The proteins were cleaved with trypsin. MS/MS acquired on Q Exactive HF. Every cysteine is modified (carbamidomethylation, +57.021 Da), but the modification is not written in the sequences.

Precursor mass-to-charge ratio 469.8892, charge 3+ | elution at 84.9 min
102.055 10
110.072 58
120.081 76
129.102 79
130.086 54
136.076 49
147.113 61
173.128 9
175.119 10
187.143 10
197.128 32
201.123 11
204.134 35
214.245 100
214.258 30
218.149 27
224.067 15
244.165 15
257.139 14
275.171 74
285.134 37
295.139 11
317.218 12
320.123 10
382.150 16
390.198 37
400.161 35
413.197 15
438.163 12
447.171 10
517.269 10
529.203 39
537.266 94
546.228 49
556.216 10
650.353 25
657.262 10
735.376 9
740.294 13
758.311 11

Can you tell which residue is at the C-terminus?
Lysine, written K.

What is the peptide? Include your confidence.
HFDEQTLFDGAK, probability 99%

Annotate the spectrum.
imm(E) 102.055 | imm(H) 110.072 | imm(F) 120.081 | y1-18 129.102 | y1-17 130.086 | y1 147.113 | y2-17 201.123 | y2 218.149 | a2 257.139 | y3 275.171 | b2 285.134 | internal FDG 320.123 | b3-18 382.150 | y4 390.198 | b3 400.161 | b4 529.203 | y5 537.266 | y6 650.353 | b5 657.262 | b6-18 740.294 | b6 758.311